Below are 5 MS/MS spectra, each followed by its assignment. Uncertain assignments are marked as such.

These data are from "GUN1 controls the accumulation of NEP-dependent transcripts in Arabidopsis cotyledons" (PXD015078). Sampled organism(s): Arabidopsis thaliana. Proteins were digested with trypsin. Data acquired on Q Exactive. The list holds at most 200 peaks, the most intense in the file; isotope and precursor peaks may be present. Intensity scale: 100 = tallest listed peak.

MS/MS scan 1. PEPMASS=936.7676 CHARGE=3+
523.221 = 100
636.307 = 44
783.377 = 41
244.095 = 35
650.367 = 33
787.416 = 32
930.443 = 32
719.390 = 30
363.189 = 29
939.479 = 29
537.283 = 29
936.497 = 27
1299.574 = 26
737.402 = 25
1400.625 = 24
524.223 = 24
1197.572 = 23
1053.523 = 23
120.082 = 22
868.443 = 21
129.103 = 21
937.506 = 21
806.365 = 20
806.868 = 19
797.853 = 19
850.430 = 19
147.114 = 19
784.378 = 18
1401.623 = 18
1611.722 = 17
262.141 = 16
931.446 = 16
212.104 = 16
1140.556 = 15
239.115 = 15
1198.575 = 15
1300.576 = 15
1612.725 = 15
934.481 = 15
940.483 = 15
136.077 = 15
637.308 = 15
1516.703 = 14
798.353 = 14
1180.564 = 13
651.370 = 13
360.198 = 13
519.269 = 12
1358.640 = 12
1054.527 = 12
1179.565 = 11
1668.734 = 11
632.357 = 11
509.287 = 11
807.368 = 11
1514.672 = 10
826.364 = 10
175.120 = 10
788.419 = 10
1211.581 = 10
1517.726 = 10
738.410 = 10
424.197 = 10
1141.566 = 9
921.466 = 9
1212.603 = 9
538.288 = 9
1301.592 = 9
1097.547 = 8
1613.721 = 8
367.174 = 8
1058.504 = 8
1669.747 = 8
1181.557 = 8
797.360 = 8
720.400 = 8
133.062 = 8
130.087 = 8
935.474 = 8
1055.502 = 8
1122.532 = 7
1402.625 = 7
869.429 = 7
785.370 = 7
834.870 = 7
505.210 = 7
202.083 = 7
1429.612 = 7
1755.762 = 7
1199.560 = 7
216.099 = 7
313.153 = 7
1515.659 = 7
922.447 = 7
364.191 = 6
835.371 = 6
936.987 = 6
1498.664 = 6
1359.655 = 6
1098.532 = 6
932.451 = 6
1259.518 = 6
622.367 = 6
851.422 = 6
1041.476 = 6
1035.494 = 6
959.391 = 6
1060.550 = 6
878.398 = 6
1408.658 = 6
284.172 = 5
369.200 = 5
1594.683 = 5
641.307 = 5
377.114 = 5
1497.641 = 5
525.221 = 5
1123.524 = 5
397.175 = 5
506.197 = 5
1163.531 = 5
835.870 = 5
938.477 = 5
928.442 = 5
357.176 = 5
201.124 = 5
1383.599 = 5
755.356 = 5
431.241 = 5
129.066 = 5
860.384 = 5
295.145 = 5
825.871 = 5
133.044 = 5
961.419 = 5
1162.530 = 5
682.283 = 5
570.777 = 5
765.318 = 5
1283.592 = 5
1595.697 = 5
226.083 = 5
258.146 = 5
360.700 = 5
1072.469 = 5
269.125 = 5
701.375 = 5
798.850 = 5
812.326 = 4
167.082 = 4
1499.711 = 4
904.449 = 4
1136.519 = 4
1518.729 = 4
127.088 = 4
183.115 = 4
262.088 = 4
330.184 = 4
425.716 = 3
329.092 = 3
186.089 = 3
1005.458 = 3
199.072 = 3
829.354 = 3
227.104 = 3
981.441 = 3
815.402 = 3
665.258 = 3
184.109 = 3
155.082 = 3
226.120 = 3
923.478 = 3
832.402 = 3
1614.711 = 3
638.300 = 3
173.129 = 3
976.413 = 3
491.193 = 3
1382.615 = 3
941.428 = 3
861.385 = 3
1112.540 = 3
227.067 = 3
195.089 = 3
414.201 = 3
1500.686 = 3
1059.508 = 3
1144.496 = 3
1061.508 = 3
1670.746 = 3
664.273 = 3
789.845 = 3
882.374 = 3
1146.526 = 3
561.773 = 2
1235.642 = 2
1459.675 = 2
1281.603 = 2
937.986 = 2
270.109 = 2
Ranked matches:
  HTGAGILSMANSGPNTN(-17.03)GSQFFIC(+57.02)TDK | 65%
Ion assignments: y4 at 523.221, y5 at 636.307, y6 at 783.377, b7 at 650.367, y7 at 930.443, b8-H2O at 719.390, y3 at 363.189, b10 at 939.479, b6 at 537.283, y11 at 1299.574, b8 at 737.402, y12 at 1400.625, y4 13C at 524.223, b13 at 1197.572, b11 at 1053.523, immonium F at 120.082, b9 at 868.443, y1-H2O at 129.103, y14^2 at 806.365, y14^2 13C at 806.868, y14-NH3^2 at 797.853, b9-H2O at 850.430, y1 at 147.114, y6 13C at 784.378, y12 13C at 1401.623, y14 at 1611.722, y2 at 262.141, y7 13C at 931.446, internal-PN at 212.104, b12 at 1140.556, b2 at 239.115, b13 13C at 1198.575, y11 13C at 1300.576, y14 13C at 1612.725, b10 13C at 940.483, y5 13C at 637.308, y14-NH3^2 13C at 798.353, b13-NH3 at 1180.564, b7 13C at 651.370, b8-H2O^2 at 360.198, b6-H2O at 519.269, b11 13C at 1054.527, b13-H2O at 1179.565, y15 at 1668.734, b7-H2O at 632.357, a6 at 509.287, y14^2 13C2 at 807.368, y13 at 1514.672, y15-NH3^2 at 826.364, b8 13C at 738.410, b5 at 424.197, b12 13C at 1141.566, b10-H2O at 921.466, b6 13C at 538.288, y14 13C2 at 1613.721, b4 at 367.174, y8 at 1058.504, y15 13C at 1669.747, b13-NH3 13C at 1181.557, y14-H2O^2 at 797.360, b8-H2O 13C at 720.400, y1-NH3 at 130.087, b12-H2O at 1122.532, y12 13C2 at 1402.625, y15^2 at 834.870, y4-H2O at 505.210, internal-NS at 202.083, y16 at 1755.762, internal-NT at 216.099, internal-PNT at 313.153, y3 13C at 364.191, y15^2 13C at 835.371, y7 13C2 at 932.451, a7 at 622.367, y8-NH3 at 1041.476, y16^2 at 878.398, b15 at 1408.658, b8^2 at 369.200, y14-NH3 at 1594.683, internal-C(+57.02)TD at 377.114, y13-NH3 at 1497.641, y4-NH3 at 506.197, y15^2 13C2 at 835.870, internal-LS at 201.124, y12-NH3 at 1383.599, b16^2 at 755.356, internal-GA at 129.066, internal-FF at 295.145, y15-H2O^2 at 825.871, immonium C(cam) at 133.044, b12^2 at 570.777, y14-NH3 13C at 1595.697, b8-H2O^2 13C at 360.700, internal-GPN at 269.125, y14-NH3^2 13C2 at 798.850, y21^2 at 1136.519, internal-GP-CO at 127.088, internal-LS-H2O at 183.115, internal-C(+57.02)T at 262.088, b9-H2O^2 at 425.716, internal-AN at 186.089, internal-TN(-17.03) at 199.072, internal-PN-CO at 184.109, internal-GP at 155.082, y14 13C3 at 1614.711, internal-LS-CO at 173.129, y12-H2O at 1382.615, y8 13C at 1059.508, y15 13C2 at 1670.746, b12-H2O^2 at 561.773

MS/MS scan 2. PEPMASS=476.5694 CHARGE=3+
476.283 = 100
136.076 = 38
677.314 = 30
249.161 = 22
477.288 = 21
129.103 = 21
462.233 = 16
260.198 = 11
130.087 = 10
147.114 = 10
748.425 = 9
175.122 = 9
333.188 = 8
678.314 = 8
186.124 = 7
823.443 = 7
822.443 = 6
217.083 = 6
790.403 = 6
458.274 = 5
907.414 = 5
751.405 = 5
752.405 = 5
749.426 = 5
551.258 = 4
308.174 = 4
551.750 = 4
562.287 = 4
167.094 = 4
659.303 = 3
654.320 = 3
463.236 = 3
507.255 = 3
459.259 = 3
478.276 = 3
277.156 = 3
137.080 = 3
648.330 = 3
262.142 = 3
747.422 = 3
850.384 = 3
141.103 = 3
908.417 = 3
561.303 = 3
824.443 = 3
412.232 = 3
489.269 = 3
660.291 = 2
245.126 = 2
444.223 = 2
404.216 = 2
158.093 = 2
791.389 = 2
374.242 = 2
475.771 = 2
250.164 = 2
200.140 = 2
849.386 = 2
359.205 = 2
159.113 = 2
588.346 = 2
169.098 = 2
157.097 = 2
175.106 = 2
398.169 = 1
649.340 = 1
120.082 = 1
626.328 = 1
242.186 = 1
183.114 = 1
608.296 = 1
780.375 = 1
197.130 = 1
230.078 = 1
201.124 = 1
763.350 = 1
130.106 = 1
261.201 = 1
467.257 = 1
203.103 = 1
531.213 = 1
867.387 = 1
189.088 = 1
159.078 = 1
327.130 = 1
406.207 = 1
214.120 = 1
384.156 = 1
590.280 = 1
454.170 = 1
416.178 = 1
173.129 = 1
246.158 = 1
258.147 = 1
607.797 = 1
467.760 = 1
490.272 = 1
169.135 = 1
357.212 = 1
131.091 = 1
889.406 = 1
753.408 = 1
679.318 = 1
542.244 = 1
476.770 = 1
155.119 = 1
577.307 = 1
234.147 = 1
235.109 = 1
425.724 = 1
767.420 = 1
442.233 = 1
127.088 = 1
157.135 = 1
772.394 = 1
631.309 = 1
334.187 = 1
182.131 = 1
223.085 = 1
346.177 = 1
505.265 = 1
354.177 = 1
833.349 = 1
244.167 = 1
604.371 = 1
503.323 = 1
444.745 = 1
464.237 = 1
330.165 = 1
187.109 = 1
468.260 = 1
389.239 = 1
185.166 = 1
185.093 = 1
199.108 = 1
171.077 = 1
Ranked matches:
  NVIH(+57.02)GSDSVESAR | 75%
Ion assignments: y4 at 462.233, y1 at 175.122, y3 at 333.188, a2 at 186.124, y9 at 907.414, y10^2 at 551.258, y4 13C at 463.236, y6 at 648.330, y8 at 850.384, y9 13C at 908.417, y5 at 561.303, y4-H2O at 444.223, y1-NH3 at 158.093, b8-H2O at 849.386, y11^2 13C at 608.296, b7 at 780.375, y7 at 763.350, b8 at 867.387, b2 at 214.120, y2 at 246.158, y11^2 at 607.797, y9-H2O at 889.406, y10-H2O^2 at 542.244, y6-NH3 at 631.309, y4 13C2 at 464.237

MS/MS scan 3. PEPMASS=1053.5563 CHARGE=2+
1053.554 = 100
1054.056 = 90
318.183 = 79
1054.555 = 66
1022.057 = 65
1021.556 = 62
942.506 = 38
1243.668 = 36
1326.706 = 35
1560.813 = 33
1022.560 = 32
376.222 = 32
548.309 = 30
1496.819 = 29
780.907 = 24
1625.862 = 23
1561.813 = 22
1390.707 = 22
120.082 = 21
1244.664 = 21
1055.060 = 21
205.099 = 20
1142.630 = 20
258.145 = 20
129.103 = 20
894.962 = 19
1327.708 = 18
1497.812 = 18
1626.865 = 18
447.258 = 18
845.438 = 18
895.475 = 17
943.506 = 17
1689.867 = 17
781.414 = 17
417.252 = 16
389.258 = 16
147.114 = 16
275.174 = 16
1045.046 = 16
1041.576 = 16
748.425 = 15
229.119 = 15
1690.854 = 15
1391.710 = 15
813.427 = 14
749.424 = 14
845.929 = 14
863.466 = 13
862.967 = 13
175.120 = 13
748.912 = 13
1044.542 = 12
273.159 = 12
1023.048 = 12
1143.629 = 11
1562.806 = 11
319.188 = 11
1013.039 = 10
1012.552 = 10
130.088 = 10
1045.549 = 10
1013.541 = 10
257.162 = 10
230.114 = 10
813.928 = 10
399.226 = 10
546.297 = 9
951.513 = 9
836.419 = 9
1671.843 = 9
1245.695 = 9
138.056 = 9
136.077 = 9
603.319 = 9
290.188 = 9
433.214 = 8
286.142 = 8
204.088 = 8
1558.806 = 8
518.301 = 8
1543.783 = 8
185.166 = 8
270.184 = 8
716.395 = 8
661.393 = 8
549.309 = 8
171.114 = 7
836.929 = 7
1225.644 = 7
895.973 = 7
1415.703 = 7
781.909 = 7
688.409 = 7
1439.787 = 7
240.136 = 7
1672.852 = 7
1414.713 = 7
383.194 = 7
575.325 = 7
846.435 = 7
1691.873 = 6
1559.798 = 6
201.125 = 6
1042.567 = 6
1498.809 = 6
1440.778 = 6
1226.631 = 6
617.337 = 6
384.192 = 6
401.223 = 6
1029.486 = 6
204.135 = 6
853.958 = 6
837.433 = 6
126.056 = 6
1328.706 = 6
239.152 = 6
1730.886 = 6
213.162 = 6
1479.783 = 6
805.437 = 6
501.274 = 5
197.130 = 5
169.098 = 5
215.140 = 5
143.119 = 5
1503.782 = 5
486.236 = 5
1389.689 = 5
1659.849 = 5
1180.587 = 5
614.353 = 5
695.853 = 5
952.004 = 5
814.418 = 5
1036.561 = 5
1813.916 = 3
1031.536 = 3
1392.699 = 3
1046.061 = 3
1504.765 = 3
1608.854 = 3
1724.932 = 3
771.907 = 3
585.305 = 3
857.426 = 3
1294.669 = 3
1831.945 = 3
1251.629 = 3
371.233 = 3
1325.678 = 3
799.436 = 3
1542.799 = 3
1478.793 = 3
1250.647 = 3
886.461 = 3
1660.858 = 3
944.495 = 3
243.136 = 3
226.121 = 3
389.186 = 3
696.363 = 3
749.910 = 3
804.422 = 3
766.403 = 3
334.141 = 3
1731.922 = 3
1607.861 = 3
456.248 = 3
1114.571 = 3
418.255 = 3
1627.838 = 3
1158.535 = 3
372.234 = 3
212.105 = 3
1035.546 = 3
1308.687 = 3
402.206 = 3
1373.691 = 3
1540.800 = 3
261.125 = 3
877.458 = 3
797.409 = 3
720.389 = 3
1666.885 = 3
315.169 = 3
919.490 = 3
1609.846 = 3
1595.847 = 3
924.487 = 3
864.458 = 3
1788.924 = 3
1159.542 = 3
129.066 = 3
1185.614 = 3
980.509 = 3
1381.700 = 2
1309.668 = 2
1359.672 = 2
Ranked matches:
  FGIVEGLM(+15.99)TTVH(+57.02)SITATQK | 75%
Ion assignments: precursor^2 at 1053.554, precursor^2 13C at 1054.056, b3 at 318.183, precursor^2 13C2 at 1054.555, precursor-CH4SO^2 13C at 1022.057, precursor-CH4SO^2 at 1021.556, y8 at 942.506, y11 at 1243.668, y12-CH4SO at 1326.706, y14 at 1560.813, precursor-CH4SO^2 13C2 at 1022.560, y3 at 376.222, y5 at 548.309, y14-CH4SO at 1496.819, y14^2 at 780.907, y15-CH4SO at 1625.862, y14 13C at 1561.813, y12 at 1390.707, immonium F at 120.082, y11 13C at 1244.664, precursor^2 13C3 at 1055.060, b2 at 205.099, y10 at 1142.630, y2-NH3 at 258.145, y1-H2O at 129.103, y16^2 at 894.962, y12-CH4SO 13C at 1327.708, y14-CH4SO 13C at 1497.812, y15-CH4SO 13C at 1626.865, y4 at 447.258, y15^2 at 845.438, y8 13C at 943.506, y15 at 1689.867, y14^2 13C at 781.414, b4 at 417.252, a4 at 389.258, y1 at 147.114, y2 at 275.174, precursor-H2O^2 13C at 1045.046, y9 at 1041.576, y7 at 748.425, internal-VE at 229.119, y12 13C at 1391.710, y7 13C at 749.424, y16-CH4SO^2 13C at 863.466, y16-CH4SO^2 at 862.967, y14-CH4SO^2 at 748.912, precursor-H2O^2 at 1044.542, y10 13C at 1143.629, y14 13C2 at 1562.806, b3 13C at 319.188, y1-NH3 at 130.088, precursor-H2O^2 13C2 at 1045.549, y2-H2O at 257.162, internal-TQ at 230.114, internal-GIVE at 399.226, b5 at 546.297, y17^2 at 951.513, y15-H2O^2 at 836.419, y15-H2O at 1671.843, b6 at 603.319, a3 at 290.188, internal-VEG at 286.142, b14 at 1558.806, a5 at 518.301, y14-NH3 at 1543.783, internal-IV-CO at 185.166, internal-GIV at 270.184, b7 at 716.395, y6 at 661.393, y5 13C at 549.309, internal-GI at 171.114, y11-H2O at 1225.644, y14^2 13C2 at 781.909, a7 at 688.409, y13-CH4SO at 1439.787, y15-H2O 13C at 1672.852, a6 at 575.325, b14 13C at 1559.798, internal-TV at 201.125, y14-CH4SO 13C2 at 1498.809, y13-CH4SO 13C at 1440.778, y11-NH3 at 1226.631, y12-CH4SO 13C2 at 1328.706, b16 at 1730.886, internal-IV at 213.162, internal-IT-H2O at 197.130, internal-IT at 215.140, internal-GI-CO at 143.119, y13 at 1503.782, b15 at 1659.849, y12^2 at 695.853, b17-H2O at 1813.916, y16-CH4SO at 1724.932, y14-H2O^2 at 771.907, b6-H2O at 585.305, b17 at 1831.945, b8-CH4SO at 799.436, y14-H2O at 1542.799, y16-NH3^2 at 886.461, b15 13C at 1660.858, b4 13C at 418.255, internal-TQ-H2O at 212.105, y12-NH3 at 1373.691, b14-H2O at 1540.800, b16-CH4SO at 1666.885, b15-CH4SO at 1595.847, y8-H2O at 924.487, y16 at 1788.924, b18^2 at 980.509

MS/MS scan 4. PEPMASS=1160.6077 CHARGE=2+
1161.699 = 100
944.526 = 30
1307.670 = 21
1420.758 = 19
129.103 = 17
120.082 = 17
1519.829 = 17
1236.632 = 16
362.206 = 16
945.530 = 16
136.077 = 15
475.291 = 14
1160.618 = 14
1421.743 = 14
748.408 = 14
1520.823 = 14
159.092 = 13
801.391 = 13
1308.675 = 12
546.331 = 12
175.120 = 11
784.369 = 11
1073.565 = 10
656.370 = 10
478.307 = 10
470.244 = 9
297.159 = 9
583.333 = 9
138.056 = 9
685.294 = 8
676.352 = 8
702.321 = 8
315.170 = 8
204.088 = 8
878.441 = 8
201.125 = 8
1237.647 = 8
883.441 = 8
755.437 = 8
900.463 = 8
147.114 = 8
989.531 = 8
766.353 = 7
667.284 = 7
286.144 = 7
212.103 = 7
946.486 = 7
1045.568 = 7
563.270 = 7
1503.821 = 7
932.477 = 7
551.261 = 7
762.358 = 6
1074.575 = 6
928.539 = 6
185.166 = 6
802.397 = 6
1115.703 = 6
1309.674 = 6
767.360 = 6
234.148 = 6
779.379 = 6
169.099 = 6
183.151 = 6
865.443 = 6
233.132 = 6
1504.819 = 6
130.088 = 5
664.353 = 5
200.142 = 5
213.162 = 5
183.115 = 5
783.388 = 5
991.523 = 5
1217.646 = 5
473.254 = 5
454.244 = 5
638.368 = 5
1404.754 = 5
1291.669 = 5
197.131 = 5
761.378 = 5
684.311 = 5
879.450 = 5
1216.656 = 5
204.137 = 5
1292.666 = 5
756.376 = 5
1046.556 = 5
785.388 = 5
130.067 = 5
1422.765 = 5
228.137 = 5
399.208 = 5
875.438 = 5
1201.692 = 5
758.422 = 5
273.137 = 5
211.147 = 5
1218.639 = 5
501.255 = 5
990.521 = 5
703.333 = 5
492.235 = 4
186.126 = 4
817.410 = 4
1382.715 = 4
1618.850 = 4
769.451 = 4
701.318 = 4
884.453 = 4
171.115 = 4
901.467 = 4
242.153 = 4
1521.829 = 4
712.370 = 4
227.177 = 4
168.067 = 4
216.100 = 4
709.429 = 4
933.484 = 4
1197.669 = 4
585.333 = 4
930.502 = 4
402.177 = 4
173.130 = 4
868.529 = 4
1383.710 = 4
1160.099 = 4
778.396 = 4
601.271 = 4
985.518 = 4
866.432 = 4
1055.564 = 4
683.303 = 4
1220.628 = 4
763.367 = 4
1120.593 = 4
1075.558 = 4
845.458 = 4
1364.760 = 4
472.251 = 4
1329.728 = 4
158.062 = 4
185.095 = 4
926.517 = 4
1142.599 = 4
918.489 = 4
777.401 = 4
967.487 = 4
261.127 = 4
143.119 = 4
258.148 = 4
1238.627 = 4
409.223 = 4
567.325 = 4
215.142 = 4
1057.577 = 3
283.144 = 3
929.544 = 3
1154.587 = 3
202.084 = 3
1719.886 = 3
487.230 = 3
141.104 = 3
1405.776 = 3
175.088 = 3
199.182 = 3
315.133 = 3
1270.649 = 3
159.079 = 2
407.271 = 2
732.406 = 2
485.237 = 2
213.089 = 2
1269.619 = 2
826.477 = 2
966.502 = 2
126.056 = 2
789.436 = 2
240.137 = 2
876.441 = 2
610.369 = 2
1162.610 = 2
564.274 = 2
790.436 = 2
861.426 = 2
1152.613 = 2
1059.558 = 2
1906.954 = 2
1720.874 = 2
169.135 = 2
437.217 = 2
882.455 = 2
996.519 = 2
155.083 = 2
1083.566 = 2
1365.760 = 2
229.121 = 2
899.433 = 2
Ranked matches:
  VTNWSNVVIAYEPVW(+15.99)AIGTGK | 90%
Elemental formula: C108H162N26O31
Bonds covered: 16 of 20
Organism: Arabidopsis thaliana
Ion assignments: y9 at 944.526, y12 at 1307.670, y13 at 1420.758, y1-H2O at 129.103, y14 at 1519.829, y11 at 1236.632, y4 at 362.206, y9 13C at 945.530, immonium Y at 136.077, y5 at 475.291, precursor^2 at 1160.618, y7 at 748.408, y14 13C at 1520.823, immonium W at 159.092, b7 at 801.391, y12 13C at 1308.675, y6 at 546.331, b7-NH3 at 784.369, y10 at 1073.565, internal-PVW(+15.99)A at 470.244, b3-H2O at 297.159, b6-NH3 at 685.294, b6 at 702.321, b3 at 315.170, b2 at 201.125, b8-NH3 at 883.441, b8 at 900.463, y1 at 147.114, y10 13C at 1074.575, internal-VI-CO at 185.166, b7 13C at 802.397, y12 13C2 at 1309.674, y1-NH3 at 130.088, internal-VI at 213.162, b2-H2O at 183.115, b7-H2O at 783.388, a4 at 473.254, internal-PV at 197.131, b6-H2O at 684.311, y2 at 204.137, internal-PVW(+15.99) at 399.208, b4 at 501.255, y2-H2O at 186.126, internal-IG at 171.115, b8 13C at 901.467, internal-AIG at 242.153, y14 13C2 at 1521.829, internal-TN at 216.100, internal-TNW at 402.177, a2 at 173.130, y10-H2O at 1055.564, y9-H2O at 926.517, internal-IG-CO at 143.119, internal-SN at 202.084, internal-WSNV at 487.230, internal-GT at 159.079, internal-PV-CO at 169.135, b8-H2O at 882.455, b9-NH3 at 996.519

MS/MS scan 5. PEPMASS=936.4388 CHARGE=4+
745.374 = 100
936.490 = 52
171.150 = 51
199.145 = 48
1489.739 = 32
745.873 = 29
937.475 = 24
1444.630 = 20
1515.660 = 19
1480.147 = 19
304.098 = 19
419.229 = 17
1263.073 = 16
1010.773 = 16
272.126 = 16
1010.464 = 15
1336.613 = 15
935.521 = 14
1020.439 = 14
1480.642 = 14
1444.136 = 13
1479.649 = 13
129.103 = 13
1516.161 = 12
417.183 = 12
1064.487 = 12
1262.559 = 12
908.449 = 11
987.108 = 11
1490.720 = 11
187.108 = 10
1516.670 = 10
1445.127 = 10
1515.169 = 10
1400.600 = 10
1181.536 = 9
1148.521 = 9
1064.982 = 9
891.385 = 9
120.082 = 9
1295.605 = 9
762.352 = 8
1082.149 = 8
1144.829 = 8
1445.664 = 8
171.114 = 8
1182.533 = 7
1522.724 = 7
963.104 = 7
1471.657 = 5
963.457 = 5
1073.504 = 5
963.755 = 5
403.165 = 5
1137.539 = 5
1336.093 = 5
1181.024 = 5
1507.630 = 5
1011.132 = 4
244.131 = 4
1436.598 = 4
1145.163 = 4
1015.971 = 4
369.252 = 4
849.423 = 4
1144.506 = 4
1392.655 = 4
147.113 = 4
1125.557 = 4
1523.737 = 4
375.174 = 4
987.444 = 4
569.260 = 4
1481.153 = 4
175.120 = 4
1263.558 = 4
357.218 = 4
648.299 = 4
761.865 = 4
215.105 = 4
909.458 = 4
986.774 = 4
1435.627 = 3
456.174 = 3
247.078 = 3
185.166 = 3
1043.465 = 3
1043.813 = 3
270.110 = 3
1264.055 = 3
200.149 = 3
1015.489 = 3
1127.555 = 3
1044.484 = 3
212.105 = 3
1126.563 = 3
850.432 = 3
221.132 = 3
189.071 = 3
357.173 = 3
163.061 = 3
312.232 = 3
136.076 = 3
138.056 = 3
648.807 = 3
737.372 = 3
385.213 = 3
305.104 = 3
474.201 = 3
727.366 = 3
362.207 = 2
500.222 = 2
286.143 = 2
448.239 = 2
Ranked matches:
  VVIGMDVAASEFYSEDKTYDLNFKEENNN(+0.98)GSQK | 85%
  VVIGMDVAASEFYSEDKTYDLNFKEENN(+0.98)NGSQK | 5%
  VVIGMDVAASEFYSEDKTYDLNFKEEN(+0.98)NNGSQK | 5%
The peaks do not settle the modification site.
Elemental formula: C162H244N40O60S
Bonds covered: 23 of 32
Ion assignments (best match): a2 at 171.150, b2 at 199.145, y24^2 13C at 1444.630, y26^2 13C at 1515.660, y25^2 13C at 1480.147, internal-GMD at 304.098, y4 at 419.229, y26^3 at 1010.464, y9 at 1020.439, y25^2 13C2 at 1480.642, y24^2 at 1444.136, y25^2 at 1479.649, y1-H2O at 129.103, y26^2 13C2 at 1516.161, internal-IGMD at 417.183, y18-NH3^2 at 1064.487, y21^2 at 1262.559, b24^3 at 908.449, y25^3 13C at 987.108, internal-DV-CO at 187.108, y26^2 13C3 at 1516.670, y24^2 13C2 at 1445.127, y26^2 at 1515.169, y23^2 at 1400.600, y20^2 13C at 1181.536, y10 at 1148.521, y18-NH3^2 13C at 1064.982, y8 at 891.385, immonium F at 120.082, y11 at 1295.605, y7 at 762.352, internal-IG at 171.114, y13 at 1522.724, y24^3 at 963.104, b18-NH3^2 at 963.457, internal-GMDV at 403.165, y19^2 at 1137.539, y22^2 at 1336.093, y20^2 at 1181.024, internal-DK at 244.131, b4 at 369.252, y30^3 at 1144.506, y1 at 147.113, y13 13C at 1523.737, y25^3 13C2 at 987.444, y25^2 13C3 at 1481.153, y6 at 648.299, y13^2 at 761.865, internal-DV at 215.105, y25^3 at 986.774, y24-NH3^2 at 1435.627, internal-MD at 247.078, y27^3 at 1043.465, b2 13C at 200.149, y17^2 at 1015.489, b19-H2O^2 at 1044.484, internal-GM at 189.071, b3 at 312.232, immonium Y at 136.076, internal-GMD 13C at 305.104, y3 at 362.207, internal-DVA at 286.143